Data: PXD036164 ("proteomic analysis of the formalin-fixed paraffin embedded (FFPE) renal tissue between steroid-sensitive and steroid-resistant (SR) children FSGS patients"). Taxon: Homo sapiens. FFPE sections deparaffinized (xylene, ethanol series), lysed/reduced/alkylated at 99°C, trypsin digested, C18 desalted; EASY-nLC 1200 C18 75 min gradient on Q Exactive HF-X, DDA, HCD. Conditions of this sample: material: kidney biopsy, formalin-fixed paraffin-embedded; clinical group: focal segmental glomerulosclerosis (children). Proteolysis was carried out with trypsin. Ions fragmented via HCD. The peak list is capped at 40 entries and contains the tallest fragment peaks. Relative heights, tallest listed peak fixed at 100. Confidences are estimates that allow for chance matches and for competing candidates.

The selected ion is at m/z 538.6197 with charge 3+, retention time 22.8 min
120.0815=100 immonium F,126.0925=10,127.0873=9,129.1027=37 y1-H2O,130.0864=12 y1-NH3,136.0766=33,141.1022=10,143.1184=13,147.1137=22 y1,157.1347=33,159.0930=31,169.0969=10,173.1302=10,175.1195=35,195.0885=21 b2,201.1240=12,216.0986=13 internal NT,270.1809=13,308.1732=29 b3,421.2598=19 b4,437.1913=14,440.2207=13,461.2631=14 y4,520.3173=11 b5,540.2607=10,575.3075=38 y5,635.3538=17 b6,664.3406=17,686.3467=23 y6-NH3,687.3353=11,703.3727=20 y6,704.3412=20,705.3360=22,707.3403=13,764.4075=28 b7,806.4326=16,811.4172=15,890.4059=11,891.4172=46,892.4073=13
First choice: GHIIVDEFQNTNVK, probability 0.99
PTMs: none
Theoretical neutral mass: 1612.8209 Da
Mass error: +10.1 ppm
Intensity explained: 48%
Cleavages seen: 10 of 13
Observed mass: 1612.837 Da
Stretches of unproven order: G1-H2, T11-V13